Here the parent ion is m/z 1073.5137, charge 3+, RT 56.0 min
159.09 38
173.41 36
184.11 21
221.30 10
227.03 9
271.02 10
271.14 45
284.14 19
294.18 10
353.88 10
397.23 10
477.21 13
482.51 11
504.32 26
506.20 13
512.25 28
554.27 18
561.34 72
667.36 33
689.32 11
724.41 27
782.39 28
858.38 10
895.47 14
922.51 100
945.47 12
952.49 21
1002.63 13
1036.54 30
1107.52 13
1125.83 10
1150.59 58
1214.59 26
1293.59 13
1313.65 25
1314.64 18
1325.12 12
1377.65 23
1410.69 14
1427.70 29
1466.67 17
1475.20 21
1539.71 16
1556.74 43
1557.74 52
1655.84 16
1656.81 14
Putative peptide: [Carbamidomethyl]-VNPWIDLGFDYWVENYNNPTYGPLFK
P(correct): 70%
Observed mass: 3217.519 Da
Assignments: 159.09 [Imm-W], 271.14 [b2], 284.14 [int. PW], 294.18 [y2], 397.23 [int. PWI], 504.32 [y4], 512.25 [int. PWID], 554.27 [b4], 561.34 [y5], 667.36 [b5], 724.41 [y6], 782.39 [b6], 895.47 [b7], 922.51 [y8], 952.49 [b8], 1036.54 [y9], 1150.59 [y10], 1214.59 [b10], 1313.65 [y11], 1377.65 [b11], 1427.70 [y12], 1539.71 [y13-NH3], 1556.74 [y13], 1557.74 [y13 13C]

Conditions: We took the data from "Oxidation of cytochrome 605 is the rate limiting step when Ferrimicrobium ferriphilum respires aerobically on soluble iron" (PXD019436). Species: Ferrimicrobium acidiphilum DSM 19497. Sample conditions: strain: DSM 19497; material: cells. The digest was prepared with trypsin. Run on Orbitrap Fusion, fragmented with HCD.